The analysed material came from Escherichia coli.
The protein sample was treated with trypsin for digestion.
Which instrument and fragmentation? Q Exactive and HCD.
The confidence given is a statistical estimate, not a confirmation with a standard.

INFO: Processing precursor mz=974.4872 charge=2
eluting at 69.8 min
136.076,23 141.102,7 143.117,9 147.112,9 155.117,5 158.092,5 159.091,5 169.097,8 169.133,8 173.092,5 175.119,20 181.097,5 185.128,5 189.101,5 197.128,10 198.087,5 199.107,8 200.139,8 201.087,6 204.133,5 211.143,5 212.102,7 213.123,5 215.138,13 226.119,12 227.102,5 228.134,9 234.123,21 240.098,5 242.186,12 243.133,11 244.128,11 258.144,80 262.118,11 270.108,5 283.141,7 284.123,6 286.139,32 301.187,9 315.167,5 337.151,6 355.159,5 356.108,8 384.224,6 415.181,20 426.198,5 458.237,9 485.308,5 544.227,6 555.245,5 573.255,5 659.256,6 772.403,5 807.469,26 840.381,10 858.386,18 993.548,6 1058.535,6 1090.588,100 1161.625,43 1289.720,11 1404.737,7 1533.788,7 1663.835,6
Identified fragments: 175.119 y1; 807.469 y7; 1090.588 y10; 1161.625 y11; 1289.720 y12; 1404.737 y13; 1533.788 y14; 286.139 b2; 415.181 b3; 544.227 b4; 659.256 b5; 858.386 b7; 158.092 y1-NH3; 258.144 a2; 141.102 internal AP-CO; 169.097 internal AP; 185.128 internal LA; 200.139 internal KA; 215.138 internal IE-CO; 243.133 internal IE; 244.128 internal DK; 284.123 internal PAD; 315.167 internal DKA; 355.159 internal APAD
Candidate sequences:
#1 (cam)-DIEEDKAPADLASTFLR (confidence 0.60)
#2 D(cam)IEEDKAPADLASTFLR (confidence 0.10)
The doubt is over which residue is modified.